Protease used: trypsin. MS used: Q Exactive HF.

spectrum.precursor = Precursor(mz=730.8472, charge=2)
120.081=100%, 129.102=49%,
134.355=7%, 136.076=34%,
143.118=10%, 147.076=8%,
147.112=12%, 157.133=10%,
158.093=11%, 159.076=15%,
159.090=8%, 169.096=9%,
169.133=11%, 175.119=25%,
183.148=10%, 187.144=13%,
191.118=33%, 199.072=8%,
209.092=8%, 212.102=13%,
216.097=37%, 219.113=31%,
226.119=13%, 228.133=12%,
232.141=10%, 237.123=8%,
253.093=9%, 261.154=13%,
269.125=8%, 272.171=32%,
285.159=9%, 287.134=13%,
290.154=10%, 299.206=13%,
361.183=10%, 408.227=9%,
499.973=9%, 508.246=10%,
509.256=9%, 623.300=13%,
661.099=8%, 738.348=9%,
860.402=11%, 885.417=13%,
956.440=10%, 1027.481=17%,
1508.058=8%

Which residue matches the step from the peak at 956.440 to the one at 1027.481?
They sit 71.041 apart, and that matches alanine (A) (residue mass 71.037).

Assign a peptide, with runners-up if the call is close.
FASQAAFDSQFNK
Match confidence: high
Other candidates: none close

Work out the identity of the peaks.
120.081 (F immonium) | 129.102 (y1-H2O) | 147.112 (y1) | 191.118 (a2) | 219.113 (b2) | 261.154 (y2) | 269.125 (internal ASQ-H2O) | 287.134 (internal ASQ) | 408.227 (y3) | 738.348 (y6) | 885.417 (y7) | 956.440 (y8) | 1027.481 (y9)

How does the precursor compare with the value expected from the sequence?
Since the calculated m/z is 730.8439, the error works out to +4.6 ppm.

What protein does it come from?
Histone H1 (IFM46972_01954, A0A8H3N7C8, Aspergillus udagawae), residues 55 to 67; it is shared, with other genes numbering 5.